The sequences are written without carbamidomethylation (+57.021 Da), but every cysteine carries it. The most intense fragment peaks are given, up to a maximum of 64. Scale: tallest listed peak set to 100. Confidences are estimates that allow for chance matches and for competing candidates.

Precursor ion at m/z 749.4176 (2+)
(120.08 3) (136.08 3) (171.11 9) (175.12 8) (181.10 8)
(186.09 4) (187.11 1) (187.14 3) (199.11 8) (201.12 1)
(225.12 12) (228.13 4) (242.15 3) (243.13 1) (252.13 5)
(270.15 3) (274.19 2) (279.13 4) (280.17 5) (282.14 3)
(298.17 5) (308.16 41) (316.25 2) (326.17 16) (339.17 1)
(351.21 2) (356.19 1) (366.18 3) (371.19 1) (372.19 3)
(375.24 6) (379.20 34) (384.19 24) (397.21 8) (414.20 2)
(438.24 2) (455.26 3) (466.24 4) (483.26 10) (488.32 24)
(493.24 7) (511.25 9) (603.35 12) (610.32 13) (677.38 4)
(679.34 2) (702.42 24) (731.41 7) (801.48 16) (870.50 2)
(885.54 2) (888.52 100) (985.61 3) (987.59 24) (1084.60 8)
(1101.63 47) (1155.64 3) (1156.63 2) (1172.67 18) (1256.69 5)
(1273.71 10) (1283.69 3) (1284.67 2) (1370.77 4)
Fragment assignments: 171.11 int PT-CO, 175.12 y1, 181.10 int PT-H2O, 186.09 int AN, 187.11 int VS, 199.11 int PT, 201.12 int TV, 225.12 b2, 252.13 int PTA-H2O, 270.15 int PTA, 274.19 y2, 298.17 a3, 308.16 b3-H2O, 326.17 b3, 375.24 y3, 379.20 b4-H2O, 384.19 int PTAN, 397.21 b4, 483.26 a5, 488.32 y4, 493.24 b5-H2O, 511.25 b5, 603.35 y5, 610.32 b6, 677.38 y13-NH3++, 679.34 b7-H2O, 702.42 y6, 801.48 y7, 870.50 y8-H2O, 888.52 y8, 987.59 y9, 1084.60 y10-NH3, 1101.63 y10, 1155.64 y11-NH3, 1172.67 y11, 1256.69 y12-NH3, 1273.71 y12, 1370.77 y13
Peptide: (fo)-VPTANVSVVDLTVR - 90%
Modified residues: formylation on the N-terminus
Precursor mass error: +0.5 ppm
Matched intensity: 88%
From protein: Glyceraldehyde-3-phosphate dehydrogenase (GPD, Q8WZN0)

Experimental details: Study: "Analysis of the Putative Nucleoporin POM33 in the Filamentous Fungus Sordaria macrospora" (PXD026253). This sample is of Sordaria macrospora origin. Experimental condition: material: mycelium; medium: biomalt maize medium (BMM), liquid; time: 3 days growth; extract: anti-TagRFP-T pulldown, in-gel tryptic digest. The protease used was trypsin. MS used: Q Exactive HF. Charge deconvolution was applied to those fragments whose charge was readable.